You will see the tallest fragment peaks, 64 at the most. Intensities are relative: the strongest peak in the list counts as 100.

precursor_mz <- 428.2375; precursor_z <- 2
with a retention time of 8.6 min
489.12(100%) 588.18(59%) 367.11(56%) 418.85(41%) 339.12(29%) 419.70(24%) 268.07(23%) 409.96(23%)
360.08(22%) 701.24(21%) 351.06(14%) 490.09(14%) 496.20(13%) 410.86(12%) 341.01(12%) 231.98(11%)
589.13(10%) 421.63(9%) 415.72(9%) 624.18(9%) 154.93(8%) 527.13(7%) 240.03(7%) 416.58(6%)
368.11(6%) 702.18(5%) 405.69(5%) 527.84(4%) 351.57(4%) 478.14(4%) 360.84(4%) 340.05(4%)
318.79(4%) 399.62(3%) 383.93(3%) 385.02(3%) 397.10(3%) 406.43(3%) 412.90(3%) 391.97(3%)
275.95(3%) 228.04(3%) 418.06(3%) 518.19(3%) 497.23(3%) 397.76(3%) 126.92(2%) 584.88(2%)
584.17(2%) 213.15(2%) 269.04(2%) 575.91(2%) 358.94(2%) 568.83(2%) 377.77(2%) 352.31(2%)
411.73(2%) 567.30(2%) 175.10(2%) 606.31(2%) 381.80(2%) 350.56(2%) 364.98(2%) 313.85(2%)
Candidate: (pyro)-QVGVSLNR [80%]; else something unlisted [20%]
Neutral mass: 854.460 Da
Fragment assignments: 240.03 a3, 268.07 b3, 339.12 a4, 367.11 b4, 368.11 b4 isotope, 418.85 precursor-H2O²⁺, 489.12 y4, 490.09 y4 isotope, 588.18 y5, 589.13 y5 isotope

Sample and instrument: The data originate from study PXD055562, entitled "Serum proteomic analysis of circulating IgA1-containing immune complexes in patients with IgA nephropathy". Sample organism: Homo sapiens. The study asks which serum proteins travel with IgA1 in circulating immune complexes in IgA nephropathy. Serum IgA1 from patients and healthy controls was purified and separated by size exclusion chromatography into three molecular forms: immune complexes, polymeric IgA1 and monomeric IgA1. Each form was proteolytically digested and its proteome profiled by LC-MS. Digest: trypsin. What were the spectra measured on? LTQ Orbitrap Velos. Fragment masses are of low resolution, good to about 0.5 m/z.